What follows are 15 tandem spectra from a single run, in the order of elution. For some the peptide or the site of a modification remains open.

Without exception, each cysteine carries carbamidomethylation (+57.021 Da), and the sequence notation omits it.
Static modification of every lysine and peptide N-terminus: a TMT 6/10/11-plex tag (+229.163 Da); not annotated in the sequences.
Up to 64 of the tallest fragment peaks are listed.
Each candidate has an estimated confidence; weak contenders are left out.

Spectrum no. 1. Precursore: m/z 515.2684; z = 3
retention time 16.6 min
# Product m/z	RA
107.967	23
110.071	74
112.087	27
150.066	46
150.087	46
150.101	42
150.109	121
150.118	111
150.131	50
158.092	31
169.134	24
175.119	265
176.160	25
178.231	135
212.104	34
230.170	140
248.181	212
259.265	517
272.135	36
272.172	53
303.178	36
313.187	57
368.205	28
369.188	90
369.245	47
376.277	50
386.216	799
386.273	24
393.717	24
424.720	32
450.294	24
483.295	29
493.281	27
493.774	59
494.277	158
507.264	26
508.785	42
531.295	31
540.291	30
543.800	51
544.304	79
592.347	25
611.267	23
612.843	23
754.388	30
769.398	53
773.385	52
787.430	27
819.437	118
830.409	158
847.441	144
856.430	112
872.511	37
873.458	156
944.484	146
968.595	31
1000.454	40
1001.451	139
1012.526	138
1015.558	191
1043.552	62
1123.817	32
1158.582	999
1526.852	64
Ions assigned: y1 +R (175.119), y3 +PN (386.216), y7 (754.388), b1 +R (386.273), b6 (847.441), b7 +P (944.484), b8 +V (1043.552), b9 +D (1158.582), y1-17 (158.092), y2-17 (272.135), y3-18 (368.205), y3-17 (369.188), b4-18^2+ (313.187), b5-17 (773.385), b6-17 (830.409), a6 (819.437), a8 (1015.558), int. PN (212.104), imm(R-17) (112.087), intact tag (230.170)
Call: RP[+15.9949]GSM[+15.9949]GPVDPNR
Probability correct: 0.70
Alternative assignments: none

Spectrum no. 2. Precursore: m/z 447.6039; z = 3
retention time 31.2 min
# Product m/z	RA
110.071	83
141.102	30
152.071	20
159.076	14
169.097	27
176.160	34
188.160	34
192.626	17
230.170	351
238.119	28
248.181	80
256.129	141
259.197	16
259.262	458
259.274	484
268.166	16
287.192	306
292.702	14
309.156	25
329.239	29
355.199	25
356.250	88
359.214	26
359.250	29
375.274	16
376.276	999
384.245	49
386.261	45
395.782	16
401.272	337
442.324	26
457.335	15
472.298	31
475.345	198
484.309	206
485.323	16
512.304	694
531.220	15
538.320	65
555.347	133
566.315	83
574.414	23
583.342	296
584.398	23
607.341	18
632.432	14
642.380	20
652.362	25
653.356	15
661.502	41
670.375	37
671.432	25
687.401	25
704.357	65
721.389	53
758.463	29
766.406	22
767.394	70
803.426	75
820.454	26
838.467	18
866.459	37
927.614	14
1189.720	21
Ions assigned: y1 +K (376.276), y2 +V (475.345), y3 +V (574.414), y4 +N[-17.0265] (671.432), y5 +S (758.463), b1 +G (287.192), b2 +P (384.245), b3 +Q (512.304), b4 +A (583.342), b5 +S (670.375), b6 +N[-17.0265] (767.394), b7 +V (866.459), y1-17 (359.250), y2-18 (457.335), b4-17 (566.315), b5-18 (652.362), a1 (259.197), a2 (356.250), a3 (484.309), a4 (555.347), a5 (642.380), a7 (838.467), int. AS (159.076), intact tag (230.170)
Call: GPQASN[-17.0265]VVK
Probability correct: 0.75
Alternative assignments: none

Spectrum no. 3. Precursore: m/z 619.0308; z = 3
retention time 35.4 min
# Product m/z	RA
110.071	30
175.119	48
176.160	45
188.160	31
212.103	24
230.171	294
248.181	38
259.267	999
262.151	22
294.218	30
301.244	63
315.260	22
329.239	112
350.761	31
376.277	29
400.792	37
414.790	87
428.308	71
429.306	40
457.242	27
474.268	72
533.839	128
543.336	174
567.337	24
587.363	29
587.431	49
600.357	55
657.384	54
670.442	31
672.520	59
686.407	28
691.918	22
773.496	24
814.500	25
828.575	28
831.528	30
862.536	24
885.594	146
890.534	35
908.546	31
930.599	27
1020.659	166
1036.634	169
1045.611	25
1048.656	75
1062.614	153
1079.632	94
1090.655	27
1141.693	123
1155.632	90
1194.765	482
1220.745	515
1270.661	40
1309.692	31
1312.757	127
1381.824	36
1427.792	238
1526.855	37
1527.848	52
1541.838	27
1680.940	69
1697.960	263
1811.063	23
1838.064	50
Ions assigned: y1 +R (175.119), y4 +PTT (474.268), y5 +K (831.528), y6 +V (930.599), y8 +PN (1141.693), y10 +GN (1312.757), y11 +N[+0.9840] (1427.792), y12 +V (1526.855), b1 +V (329.239), b2 +V (428.308), b3 +N[+0.9840] (543.336), b4 +G (600.357), b9 (1381.824), y4-17 (457.242), y5-17 (814.500), a1 (301.244), intact tag (230.171), y12 iso1 (1527.848)
Call: VVN[+0.9840]GNPNVKPTTR
Probability correct: 0.99
Alternative assignments: none
Mass error: -1.2 ppm

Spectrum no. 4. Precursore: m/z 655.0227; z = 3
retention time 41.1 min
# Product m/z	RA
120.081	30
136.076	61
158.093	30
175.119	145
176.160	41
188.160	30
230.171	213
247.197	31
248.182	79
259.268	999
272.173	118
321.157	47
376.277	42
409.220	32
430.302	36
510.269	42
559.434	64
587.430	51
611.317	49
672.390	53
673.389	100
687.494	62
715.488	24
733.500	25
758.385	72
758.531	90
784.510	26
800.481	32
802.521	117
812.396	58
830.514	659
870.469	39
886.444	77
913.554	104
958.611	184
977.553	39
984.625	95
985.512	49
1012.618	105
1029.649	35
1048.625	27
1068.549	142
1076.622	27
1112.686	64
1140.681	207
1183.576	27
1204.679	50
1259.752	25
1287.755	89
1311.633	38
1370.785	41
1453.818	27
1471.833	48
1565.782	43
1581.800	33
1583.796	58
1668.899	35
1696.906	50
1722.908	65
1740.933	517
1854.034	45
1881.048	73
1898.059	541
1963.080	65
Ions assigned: y1 +R (175.119), y3 +AY (409.220), y4 +T (510.269), y5 +T (611.317), y6 +F (758.385), y7 +Q (886.444), y8 +V (985.512), b1 +K (587.430), b2 +Q (715.488), b3 +D (830.514), b4 +M[+15.9949] (977.553), b5 +V (1076.622), b6 +Q (1204.679), y1-17 (158.093), y2-17 (321.157), y9-64 (1068.549), y10-64 (1183.576), y11-64 (1311.633), b4-64 (913.554), b5-64 (1012.618), b6-64 (1140.681), b7-64 (1287.755), a1 (559.434), a2 (687.494), a3 (802.521), a5 (1048.625), imm(F) (120.081), imm(Y) (136.076), intact tag (230.171)
Call: KQDM[+15.9949]VQFTTAYR picked at isotope +1
Probability correct: 0.99
Alternative assignments: none

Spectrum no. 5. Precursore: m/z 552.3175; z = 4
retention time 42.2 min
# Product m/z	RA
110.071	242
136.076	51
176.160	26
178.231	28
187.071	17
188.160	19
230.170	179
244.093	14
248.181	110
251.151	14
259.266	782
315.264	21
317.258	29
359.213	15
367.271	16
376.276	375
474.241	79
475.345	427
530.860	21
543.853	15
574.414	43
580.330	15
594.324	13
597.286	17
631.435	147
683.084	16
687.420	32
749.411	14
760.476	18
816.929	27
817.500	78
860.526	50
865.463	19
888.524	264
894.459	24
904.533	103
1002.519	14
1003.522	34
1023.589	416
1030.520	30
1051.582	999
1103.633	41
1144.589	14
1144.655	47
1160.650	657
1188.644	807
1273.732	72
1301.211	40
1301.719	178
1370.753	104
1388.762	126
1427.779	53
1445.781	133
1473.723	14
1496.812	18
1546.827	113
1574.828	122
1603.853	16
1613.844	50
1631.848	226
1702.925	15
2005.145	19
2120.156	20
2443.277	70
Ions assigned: y1 +K (376.276), y2 +V (475.345), y3 +V (574.414), y4 +G (631.435), y5 +E (760.476), y6 +G (817.500), y7 +S (904.533), b1 +E (359.213), b2 +D (474.241), b4 +GK (888.524), b5 +Y (1051.582), b6 +H (1188.644), b7 +L (1301.719), b8 +S (1388.762), b9 +G (1445.781), b10 +E (1574.828), b11 +G (1631.848), b8-18 (1370.753), b9-18 (1427.779), b11-18 (1613.844), a4 (860.526), a5 (1023.589), a6 (1160.650), a7 (1273.732), a10 (1546.827), a11 (1603.853), int. GE (187.071), int. GEG (244.093), int. HL (251.151), imm(H) (110.071), imm(Y) (136.076), intact tag (230.170)
Call: EDGKYHLSGEGVVK picked at isotope +1
Probability correct: 0.99
Alternative assignments: none

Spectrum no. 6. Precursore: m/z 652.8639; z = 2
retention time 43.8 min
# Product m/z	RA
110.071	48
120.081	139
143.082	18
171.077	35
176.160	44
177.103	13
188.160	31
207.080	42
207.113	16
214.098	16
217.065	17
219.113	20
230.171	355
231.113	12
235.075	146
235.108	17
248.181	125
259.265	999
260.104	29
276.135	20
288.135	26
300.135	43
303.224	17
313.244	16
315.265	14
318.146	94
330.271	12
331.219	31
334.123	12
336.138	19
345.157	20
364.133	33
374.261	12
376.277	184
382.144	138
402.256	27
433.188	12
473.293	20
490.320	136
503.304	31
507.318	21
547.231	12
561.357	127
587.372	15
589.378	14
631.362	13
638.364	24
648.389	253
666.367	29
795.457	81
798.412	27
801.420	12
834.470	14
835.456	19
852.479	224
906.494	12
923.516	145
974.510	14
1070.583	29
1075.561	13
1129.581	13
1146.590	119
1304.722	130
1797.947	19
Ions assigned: y1 +K (376.277), y2 +M (507.318), y3 +M (638.364), y4 +Y (801.420), b1 +T (331.219), b2 +A (402.256), b3 +T (503.304), b4 +Y (666.367), a1 (303.224), a2 (374.261), intact tag (230.171)
Call: TATYMMK picked at isotope +1
Probability correct: 0.80
Alternative assignments: none

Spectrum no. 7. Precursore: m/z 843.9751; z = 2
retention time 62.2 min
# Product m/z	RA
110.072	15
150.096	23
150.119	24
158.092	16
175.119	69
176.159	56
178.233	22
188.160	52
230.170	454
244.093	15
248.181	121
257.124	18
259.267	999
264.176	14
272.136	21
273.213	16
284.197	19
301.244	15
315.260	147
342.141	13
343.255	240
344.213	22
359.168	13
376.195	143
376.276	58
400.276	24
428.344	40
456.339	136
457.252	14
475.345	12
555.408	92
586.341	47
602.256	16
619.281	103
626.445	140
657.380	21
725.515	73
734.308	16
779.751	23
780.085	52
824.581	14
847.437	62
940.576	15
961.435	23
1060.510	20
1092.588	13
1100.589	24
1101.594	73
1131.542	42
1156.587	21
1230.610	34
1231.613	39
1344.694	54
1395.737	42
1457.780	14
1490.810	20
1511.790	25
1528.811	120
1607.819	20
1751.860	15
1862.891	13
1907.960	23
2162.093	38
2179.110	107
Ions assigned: y1 +R (175.119), y3 +SN (376.195), y5 +QD (619.281), y6 +D (734.308), y8 +VQ (961.435), y9 +V (1060.510), y10 +A (1131.542), y11 +V (1230.610), b1 +L (343.255), b2 +I (456.339), b3 +V (555.408), b4 +A (626.445), b5 +V (725.515), b6 +V (824.581), y1-17 (158.092), y2-17 (272.136), y3-17 (359.168), y5-17 (602.256), a1 (315.260), a2 (428.344), int. IVA (284.197), intact tag (230.170), y11 iso1 (1231.613)
Call: LIVAVVQDQDSNR picked at isotope +1
Probability correct: 0.99
Alternative assignments: none

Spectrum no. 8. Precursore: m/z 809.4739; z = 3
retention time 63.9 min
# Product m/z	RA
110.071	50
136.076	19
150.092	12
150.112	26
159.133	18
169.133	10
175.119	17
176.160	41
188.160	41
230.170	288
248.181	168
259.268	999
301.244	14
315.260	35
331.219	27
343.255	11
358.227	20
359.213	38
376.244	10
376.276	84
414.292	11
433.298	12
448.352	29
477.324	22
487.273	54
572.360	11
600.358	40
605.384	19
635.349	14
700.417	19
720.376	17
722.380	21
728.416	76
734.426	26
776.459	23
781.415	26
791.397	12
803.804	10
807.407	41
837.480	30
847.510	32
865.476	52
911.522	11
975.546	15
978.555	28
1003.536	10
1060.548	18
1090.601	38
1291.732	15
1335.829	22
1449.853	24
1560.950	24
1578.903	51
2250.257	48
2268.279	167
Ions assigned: y1 +K (376.276), y2 +T (477.324), y3 +Q (605.384), y4 +E (734.426), y5 +L (847.510), y7 +NE (1090.601), y9 +LK (1560.950), b1 +E (359.213), b2 +Q (487.273), b3 +L (600.358), b4 +Q (728.416), b5 +H (865.476), b6 +L (978.555), b7 +K (1335.829), b8 +N (1449.853), b9 +E (1578.903), a1 (331.219), a3 (572.360), a4 (700.417), a5 (837.480), imm(H) (110.071), intact tag (230.170)
Call: EQLQHLKNELEQTK picked at isotope +1
Probability correct: 0.99
Alternative assignments: none

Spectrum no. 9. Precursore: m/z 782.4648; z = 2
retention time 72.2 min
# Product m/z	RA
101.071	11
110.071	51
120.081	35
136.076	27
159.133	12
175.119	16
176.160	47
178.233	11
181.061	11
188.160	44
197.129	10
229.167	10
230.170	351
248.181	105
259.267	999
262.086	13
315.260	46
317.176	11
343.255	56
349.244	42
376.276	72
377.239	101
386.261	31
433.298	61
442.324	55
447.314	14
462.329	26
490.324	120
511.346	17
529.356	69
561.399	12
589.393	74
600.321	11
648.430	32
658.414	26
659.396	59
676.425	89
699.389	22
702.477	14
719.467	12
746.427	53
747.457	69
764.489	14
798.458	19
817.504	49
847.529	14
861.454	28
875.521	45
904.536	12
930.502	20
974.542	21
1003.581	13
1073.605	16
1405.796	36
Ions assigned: y1 +K (376.276), y2 +G (433.298), y4 +PE (659.396), y5 +S (746.427), y6 +D (861.454), y7 +I (974.542), y8 +V (1073.605), b1 +F (377.239), b2 +L (490.324), b3 +V (589.393), b4 +I (702.477), b5 +D (817.504), b6 +S (904.536), a1 (349.244), a2 (462.329), a3 (561.399), imm(F) (120.081), intact tag (230.170)
Call: FLVIDSPEGK picked at isotope +1
Probability correct: 0.99
Alternative assignments: none

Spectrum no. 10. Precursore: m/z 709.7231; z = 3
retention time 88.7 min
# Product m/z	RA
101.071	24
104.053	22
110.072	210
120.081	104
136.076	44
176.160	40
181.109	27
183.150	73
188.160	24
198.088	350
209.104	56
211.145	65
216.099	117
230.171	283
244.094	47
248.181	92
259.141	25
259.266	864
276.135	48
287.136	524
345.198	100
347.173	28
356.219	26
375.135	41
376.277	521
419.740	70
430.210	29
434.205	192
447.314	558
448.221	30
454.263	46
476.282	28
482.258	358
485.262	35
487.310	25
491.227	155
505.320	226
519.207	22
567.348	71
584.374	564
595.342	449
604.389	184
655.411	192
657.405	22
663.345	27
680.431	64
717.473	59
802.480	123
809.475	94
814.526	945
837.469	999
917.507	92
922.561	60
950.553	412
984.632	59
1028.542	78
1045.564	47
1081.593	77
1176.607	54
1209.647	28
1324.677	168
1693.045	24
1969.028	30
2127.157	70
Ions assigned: y1 +K (376.277), y2 +A (447.314), y3 +H (584.374), y4 +A (655.411), y5 +F (802.480), y6 +D (917.507), y7 +Q (1045.564), y8 +M (1176.607), b1 +D (345.198), b2 +H (482.258), b3 +L (595.342), b5 +LE (837.469), b6 +L (950.553), b7 +M (1081.593), b8 +Q (1209.647), b9 +D (1324.677), y7-17 (1028.542), a2 (454.263), a3 (567.348), a5 (809.475), a6 (922.561), int. AH-28 (181.109), int. AH (209.104), int. QD-28 (216.099), int. QD (244.094), int. LLE (356.219), int. MQD (375.135), imm(Q) (101.071), imm(M) (104.053), imm(H) (110.072), imm(F) (120.081), intact tag (230.171)
Call: DHLLELMQDFAHAK picked at isotope +1
Probability correct: 0.99
Alternative assignments: none

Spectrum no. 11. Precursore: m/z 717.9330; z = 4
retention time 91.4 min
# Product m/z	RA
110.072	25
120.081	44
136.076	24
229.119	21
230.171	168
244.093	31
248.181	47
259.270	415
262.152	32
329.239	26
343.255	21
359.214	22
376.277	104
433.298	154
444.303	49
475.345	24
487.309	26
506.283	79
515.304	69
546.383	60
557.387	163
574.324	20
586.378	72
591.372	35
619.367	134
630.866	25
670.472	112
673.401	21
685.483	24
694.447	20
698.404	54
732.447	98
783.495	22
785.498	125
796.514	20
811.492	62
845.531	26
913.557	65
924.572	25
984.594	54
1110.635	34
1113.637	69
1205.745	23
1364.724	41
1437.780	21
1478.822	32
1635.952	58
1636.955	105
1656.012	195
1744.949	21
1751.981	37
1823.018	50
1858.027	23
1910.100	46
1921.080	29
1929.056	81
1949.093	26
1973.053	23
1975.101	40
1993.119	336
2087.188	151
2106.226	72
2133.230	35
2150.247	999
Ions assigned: y1 +K (376.277), y2 +G (433.298), y3 +I (546.383), y5 +GE (732.447), y6 +L (845.531), y11 (1656.012), b2 +TL (444.303), b3 +I (557.387), b4 +L (670.472), b5 +D (785.498), b6 +Q (913.557), b7 +A (984.594), b8 +E (1113.637), b13 (1910.100), int. PKEN (698.404), int. PKENL (811.492), int. PKENLL (924.572), intact tag (230.171)
Call: TLILDQAEVPKENLLGEIGK picked at isotope +1
Probability correct: 0.98
Alternative assignments: none

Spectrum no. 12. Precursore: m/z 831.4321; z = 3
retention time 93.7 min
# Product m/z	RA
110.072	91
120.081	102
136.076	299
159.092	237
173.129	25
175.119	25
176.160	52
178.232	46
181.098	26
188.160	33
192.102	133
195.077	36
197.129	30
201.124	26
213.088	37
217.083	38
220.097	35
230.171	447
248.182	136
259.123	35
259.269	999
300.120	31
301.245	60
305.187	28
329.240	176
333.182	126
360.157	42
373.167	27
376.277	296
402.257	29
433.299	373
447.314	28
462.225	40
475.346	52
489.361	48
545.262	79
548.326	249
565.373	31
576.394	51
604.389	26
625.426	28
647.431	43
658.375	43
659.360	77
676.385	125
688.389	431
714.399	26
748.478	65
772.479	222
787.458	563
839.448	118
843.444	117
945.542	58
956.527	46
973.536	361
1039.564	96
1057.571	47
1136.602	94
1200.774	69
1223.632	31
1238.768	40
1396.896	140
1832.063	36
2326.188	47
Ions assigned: y1 +K (376.277), y2 +G (433.299), y3 +N[+0.9840] (548.326), y4 +Q (676.385), y5 +Y (839.448), y7 +SL (1039.564), b1 +V (329.240), b4 +PFD (688.389), b5 +V (787.458), b6 +W (973.536), b7 +Y (1136.602), b8 +S (1223.632), y4-18 (658.375), y4-17 (659.360), a1 (301.245), a6 (945.542), int. SL-28 (173.129), int. SL (201.124), int. SE (217.083), int. PFD (360.157), imm(F) (120.081), imm(Y) (136.076), imm(W) (159.092), intact tag (230.171)
Call: VPFDVWYSETSLYQN[+0.9840]GK
Probability correct: 0.99
Alternative assignments: none
Mass error: +2.7 ppm

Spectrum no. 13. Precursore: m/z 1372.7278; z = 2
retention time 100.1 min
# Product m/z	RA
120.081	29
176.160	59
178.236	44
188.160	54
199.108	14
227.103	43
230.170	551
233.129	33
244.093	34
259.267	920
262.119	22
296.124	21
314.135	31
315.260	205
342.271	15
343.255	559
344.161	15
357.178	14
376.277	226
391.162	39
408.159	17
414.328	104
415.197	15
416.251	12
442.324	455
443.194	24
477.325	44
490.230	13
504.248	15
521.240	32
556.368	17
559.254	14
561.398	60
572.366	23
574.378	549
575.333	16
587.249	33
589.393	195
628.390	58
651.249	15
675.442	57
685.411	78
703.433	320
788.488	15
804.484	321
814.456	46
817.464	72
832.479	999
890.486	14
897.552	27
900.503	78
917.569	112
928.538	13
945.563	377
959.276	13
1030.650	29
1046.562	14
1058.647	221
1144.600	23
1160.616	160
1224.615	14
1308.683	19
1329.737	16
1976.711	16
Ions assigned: y1 +K (376.277), y2 +T (477.325), y3 +P (574.378), y5 +NE (817.464), y8 +PYM[+15.9949] (1224.615), b1 +L (343.255), b2 +V (442.324), b3 +F (589.393), b4 +N (703.433), b5 +E (832.479), b6 +I (945.563), b7 +L (1058.647), y3-18 (556.368), y4-18 (685.411), y6-64 (900.503), y8-64 (1160.616), b6-17 (928.538), a1 (315.260), a2 (414.328), a3 (561.398), a4 (675.442), a5 (804.484), a6 (917.569), a7 (1030.650), int. PT (199.108), int. PE (227.103), int. NE (244.093), int. FN (262.119), int. PES-18 (296.124), int. PES (314.135), int. NEI (357.178), int. FNE (391.162), int. PYM[+15.9949] (408.159), int. VFNE (490.230), int. FNEI (504.248), int. PYM[+15.9949]NE (651.249), imm(F) (120.081), intact tag (230.170)
Call: LVFNEILPESFPYM[+15.9949]NEPTK picked at isotope +2
Probability correct: 0.98
Alternative assignments: none

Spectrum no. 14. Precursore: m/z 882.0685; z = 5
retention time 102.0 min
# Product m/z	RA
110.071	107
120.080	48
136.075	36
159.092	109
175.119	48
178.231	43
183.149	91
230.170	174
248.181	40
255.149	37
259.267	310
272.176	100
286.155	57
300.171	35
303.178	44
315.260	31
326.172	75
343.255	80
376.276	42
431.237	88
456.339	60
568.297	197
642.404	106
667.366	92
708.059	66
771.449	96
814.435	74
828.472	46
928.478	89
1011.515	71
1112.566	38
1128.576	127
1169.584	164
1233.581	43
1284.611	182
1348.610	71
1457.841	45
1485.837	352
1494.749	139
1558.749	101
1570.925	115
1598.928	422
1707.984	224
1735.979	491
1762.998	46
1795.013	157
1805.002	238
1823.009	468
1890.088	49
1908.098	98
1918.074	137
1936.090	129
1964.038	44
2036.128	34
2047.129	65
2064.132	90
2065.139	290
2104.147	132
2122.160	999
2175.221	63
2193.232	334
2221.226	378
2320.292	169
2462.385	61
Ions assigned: y1 +R (175.119), y2 +Q (303.178), y3 +Q (431.237), y4 +H (568.297), y5 +V (667.366), y6 +F (814.435), y7 +N (928.478), y10 +GTM[+15.9949] (1233.581), y11 +D (1348.610), y13 +PI (1558.749), b1 +I (343.255), b2 +L (456.339), b4 +GE (642.404), b5 +E (771.449), b6 +G (828.472), b9 +QGD (1128.576), b10 +K (1485.837), b11 +I (1598.928), b12 +H (1735.979), b13 +S (1823.009), b14 +L (1936.090), b15 +E (2065.139), b16 +G (2122.160), b16^3+ (708.059), b17 +V (2221.226), b18 +V (2320.292), y2-17 (286.155), y8-64 (1011.515), y9-64 (1112.566), y10-64 (1169.584), y11-64 (1284.611), y13-64 (1494.749), b13-18 (1805.002), b14-18 (1918.074), b15-18 (2047.129), b16-18 (2104.147), a1 (315.260), a10 (1457.841), a11 (1570.925), a12 (1707.984), a13 (1795.013), a14 (1908.098), a17 (2193.232), int. WI-28 (272.176), int. WI (300.171), int. IDP (326.172), imm(H) (110.071), imm(F) (120.080), imm(W) (159.092), intact tag (230.170)
Call: ILGEEGQGDKIHSLEGVVWIIDPIDGTM[+15.9949]NFVHQQR picked at isotope +1
Probability correct: 0.99
Alternative assignments: none

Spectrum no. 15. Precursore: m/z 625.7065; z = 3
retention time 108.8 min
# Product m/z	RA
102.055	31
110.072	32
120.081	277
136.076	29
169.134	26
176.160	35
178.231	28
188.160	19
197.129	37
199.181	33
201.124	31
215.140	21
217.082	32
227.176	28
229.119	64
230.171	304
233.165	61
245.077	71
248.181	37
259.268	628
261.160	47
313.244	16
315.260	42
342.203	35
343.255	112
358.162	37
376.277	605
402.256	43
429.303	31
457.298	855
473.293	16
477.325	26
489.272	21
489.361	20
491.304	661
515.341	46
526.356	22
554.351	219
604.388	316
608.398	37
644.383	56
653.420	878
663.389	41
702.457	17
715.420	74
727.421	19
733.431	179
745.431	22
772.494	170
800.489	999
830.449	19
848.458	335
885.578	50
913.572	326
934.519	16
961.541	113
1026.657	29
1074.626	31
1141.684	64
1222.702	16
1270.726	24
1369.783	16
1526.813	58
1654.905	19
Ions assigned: y1 +K (376.277), y2 +D (491.304), y3 +I (604.388), y4 +E (733.431), y5 +D (848.458), y6 +L (961.541), y7 +L (1074.626), b1 +L (343.255), b2 +N (457.298), b3 +P (554.351), b4 +V (653.420), b5 +F (800.489), b6 +L (913.572), b7 +L (1026.657), b8 +D (1141.684), b9 +E (1270.726), y2-18 (473.293), y4-18 (715.420), y5-18 (830.449), a1 (315.260), a2 (429.303), a3 (526.356), a5 (772.494), a6 (885.578), int. PV-28 (169.134), int. PV (197.129), int. LL-28 (199.181), int. LD-28 (201.124), int. DE-28 (217.082), int. LL (227.176), int. LD (229.119), int. FL-28 (233.165), int. DE (245.077), int. FL (261.160), int. LLD (342.203), int. LDE (358.162), int. FLLD (489.272), imm(E) (102.055), imm(F) (120.081), intact tag (230.171)
Call: LNPVFLLDEIDK picked at isotope +1
Probability correct: 0.99
Alternative assignments: none

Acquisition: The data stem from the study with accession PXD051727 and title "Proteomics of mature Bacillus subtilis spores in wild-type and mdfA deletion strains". Material from Bacillus subtilis PY79 was analysed. Digestion was done with trypsin. Spectrometer: Orbitrap Fusion.